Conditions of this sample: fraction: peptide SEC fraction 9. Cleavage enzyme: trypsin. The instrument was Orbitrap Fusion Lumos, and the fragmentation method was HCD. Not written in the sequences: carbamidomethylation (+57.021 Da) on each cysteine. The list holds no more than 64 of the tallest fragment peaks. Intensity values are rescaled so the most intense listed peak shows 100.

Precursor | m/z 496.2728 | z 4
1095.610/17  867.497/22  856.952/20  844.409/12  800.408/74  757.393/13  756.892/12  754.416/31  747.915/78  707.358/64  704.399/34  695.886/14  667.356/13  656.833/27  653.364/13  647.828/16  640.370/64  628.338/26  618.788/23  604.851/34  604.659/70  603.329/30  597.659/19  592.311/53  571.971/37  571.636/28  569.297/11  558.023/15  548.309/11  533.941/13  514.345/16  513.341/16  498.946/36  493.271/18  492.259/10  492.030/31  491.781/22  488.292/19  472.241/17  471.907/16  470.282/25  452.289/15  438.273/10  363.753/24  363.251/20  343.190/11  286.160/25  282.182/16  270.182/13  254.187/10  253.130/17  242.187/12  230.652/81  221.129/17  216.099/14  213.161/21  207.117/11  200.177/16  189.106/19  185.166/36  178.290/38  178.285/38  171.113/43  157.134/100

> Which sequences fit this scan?
VAVLSVTEGEDKPLKYPH 99%

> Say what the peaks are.
253.130: y2, 592.311: y10^2, 656.833: y11^2, 707.358: y12^2, 471.907: y12^3, 756.892: y13^2, 800.408: y14^2, 533.941: y14^3, 856.952: y15^2, 571.636: y15^3, 604.659: y16^3, 628.338: y17^3, 171.113: b2, 270.182: b3, 647.828: y11-H2O^2, 452.289: b5-H2O, 242.187: a3, 472.241: y12^3 iso1, 571.971: y15^3 iso1, 757.393: y13^2 iso1

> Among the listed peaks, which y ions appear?
y2, y10, y11, y12, y13, y14, y15, y16 and y17.